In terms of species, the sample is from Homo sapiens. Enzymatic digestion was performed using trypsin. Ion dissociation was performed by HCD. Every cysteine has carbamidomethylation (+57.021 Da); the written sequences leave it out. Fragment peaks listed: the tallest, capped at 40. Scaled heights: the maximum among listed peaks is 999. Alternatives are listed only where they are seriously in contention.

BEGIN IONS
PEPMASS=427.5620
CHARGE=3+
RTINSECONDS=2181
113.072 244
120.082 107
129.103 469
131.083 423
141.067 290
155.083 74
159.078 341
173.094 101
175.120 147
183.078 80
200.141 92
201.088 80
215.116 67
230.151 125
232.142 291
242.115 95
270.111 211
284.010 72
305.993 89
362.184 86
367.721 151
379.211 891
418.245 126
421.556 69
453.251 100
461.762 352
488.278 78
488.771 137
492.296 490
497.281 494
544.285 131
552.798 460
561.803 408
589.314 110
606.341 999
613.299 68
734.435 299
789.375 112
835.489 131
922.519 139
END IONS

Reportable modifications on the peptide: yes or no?
None to report.

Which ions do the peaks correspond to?
175.120 [y1], 232.142 [y2], 379.211 [y3], 492.296 [y4], 606.341 [y5], 734.435 [y6], 367.721 [y6(2+)], 835.489 [y7], 418.245 [y7(2+)], 922.519 [y8], 461.762 [y8(2+)], 497.281 [y9(2+)], 561.803 [y10(2+)], 159.078 [b2], 789.375 [b8], 215.116 [y2-NH3], 362.184 [y3-NH3], 589.314 [y5-NH3], 453.251 [y8-NH3(2+)], 488.278 [y9-H2O(2+)], 488.771 [y9-NH3(2+)], 552.798 [y10-H2O(2+)], 141.067 [b2-H2O], 270.111 [b3-H2O], 131.083 [a2], 421.556 [parent-H2O(3+)], 173.094 [int EA-CO], 183.078 [int EA-H2O], 201.088 [int EA], 230.151 [int TK], 120.082 [imm F]

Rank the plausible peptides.
GTEASTKNIFGR, 99%

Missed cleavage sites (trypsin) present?
1, C-terminal to K7.

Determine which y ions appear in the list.
y1, y2, y3, y4, y5, y6, y7, y8, y9 and y10.

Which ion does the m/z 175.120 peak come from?
The ion y1 gives the peak at m/z 175.120; it corresponds to the last residue (R), charge 1+.